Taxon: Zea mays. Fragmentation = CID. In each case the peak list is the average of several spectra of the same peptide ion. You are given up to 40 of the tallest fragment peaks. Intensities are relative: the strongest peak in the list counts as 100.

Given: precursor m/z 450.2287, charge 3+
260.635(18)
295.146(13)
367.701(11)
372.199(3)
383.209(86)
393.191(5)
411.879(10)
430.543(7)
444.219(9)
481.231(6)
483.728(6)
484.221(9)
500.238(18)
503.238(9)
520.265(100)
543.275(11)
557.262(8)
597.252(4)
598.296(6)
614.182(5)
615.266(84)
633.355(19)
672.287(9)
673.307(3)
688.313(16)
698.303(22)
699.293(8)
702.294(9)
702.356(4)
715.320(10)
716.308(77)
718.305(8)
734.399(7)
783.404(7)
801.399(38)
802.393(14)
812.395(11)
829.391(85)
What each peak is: {"y4": 520.265, "y3": 383.209, "b7": 829.391, "b5": 615.266, "b6": 716.308, "a7": 801.399, "b6-H2O": 698.303, "b4": 500.238, "y4++": 260.635, "a6": 688.313, "a7 13C": 802.393, "y2-NH3": 295.146, "y6++": 367.701, "y10+++": 411.879, "p-H2O+++": 444.219, "y4-NH3": 503.238, "y6": 734.399, "b8++": 483.728, "b5-H2O": 597.252}
Shortlist: {"DRVEDTLHAHR": "99%"}
Modifications: none | Monoisotopic mass: 1347.6644 Da | Intensity explained: 81% | Backbone bonds with an ion: 6 of 10 | Order not shown by the fragments: R2-E4, A9-R11